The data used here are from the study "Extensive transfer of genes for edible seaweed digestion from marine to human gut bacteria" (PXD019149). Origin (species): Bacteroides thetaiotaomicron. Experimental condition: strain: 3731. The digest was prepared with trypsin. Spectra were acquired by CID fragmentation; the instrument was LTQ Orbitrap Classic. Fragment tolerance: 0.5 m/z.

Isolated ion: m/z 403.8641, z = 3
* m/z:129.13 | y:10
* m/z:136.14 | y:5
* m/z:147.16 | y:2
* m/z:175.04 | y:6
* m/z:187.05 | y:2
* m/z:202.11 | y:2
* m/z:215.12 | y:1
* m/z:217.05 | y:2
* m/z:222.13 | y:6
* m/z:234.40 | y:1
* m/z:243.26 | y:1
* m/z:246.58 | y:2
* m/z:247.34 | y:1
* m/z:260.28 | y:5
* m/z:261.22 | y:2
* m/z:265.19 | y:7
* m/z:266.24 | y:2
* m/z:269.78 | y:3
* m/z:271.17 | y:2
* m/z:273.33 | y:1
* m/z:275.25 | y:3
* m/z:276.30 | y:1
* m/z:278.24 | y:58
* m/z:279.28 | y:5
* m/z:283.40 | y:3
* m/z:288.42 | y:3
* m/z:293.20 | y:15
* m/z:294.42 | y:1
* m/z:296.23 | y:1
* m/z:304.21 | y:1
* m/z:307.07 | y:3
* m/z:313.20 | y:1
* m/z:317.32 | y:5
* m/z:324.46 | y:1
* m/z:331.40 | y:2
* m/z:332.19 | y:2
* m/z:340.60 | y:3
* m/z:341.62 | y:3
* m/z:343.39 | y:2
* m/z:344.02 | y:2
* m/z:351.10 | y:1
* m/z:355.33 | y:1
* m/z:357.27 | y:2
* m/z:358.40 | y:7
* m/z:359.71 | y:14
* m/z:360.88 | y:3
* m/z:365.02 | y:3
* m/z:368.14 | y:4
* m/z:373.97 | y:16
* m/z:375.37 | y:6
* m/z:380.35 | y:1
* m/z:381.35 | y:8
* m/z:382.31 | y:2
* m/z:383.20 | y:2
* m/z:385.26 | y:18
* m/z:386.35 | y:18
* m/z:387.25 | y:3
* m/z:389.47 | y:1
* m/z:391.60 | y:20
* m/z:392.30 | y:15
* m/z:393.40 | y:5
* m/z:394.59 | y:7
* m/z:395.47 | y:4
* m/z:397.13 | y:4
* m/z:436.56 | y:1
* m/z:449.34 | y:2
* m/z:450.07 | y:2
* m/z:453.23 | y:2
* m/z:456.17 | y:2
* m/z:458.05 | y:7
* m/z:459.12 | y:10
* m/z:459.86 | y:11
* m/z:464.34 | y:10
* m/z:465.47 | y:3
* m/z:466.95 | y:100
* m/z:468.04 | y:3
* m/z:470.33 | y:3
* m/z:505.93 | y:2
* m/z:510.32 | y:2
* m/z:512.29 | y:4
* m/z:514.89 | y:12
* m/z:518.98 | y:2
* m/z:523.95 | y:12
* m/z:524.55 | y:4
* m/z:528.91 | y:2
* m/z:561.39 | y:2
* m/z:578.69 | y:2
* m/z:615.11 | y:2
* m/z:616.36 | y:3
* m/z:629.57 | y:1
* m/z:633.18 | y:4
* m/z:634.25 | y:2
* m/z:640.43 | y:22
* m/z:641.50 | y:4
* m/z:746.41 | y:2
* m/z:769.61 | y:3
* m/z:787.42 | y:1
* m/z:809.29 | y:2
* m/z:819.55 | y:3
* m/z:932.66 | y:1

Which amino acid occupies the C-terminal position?
That is lysine (K).

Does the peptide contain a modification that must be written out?
No.

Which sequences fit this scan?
{"YEKPDIADMK": 0.99}

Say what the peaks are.
b8++	466.95
y2	278.24
b6++	373.97
b2	293.20
y9-H2O++	514.89
y4	464.34
y8++	459.12
y1-H2O	129.13
a2	265.19
b5++	317.32
y4 isotope	465.47

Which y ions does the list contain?
y2, y4 and y8.

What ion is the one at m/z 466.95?
At m/z 466.95 the ion is b8++, which denotes the first 8 residues (YEKPDIAD), charge 2+.

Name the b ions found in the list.
b2, b5, b6 and b8.

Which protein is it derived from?
LUD domain-containing protein (GAN93_04735, A0A7J5JU58), residues 19 to 28 (other genes whose proteins hold it: 4).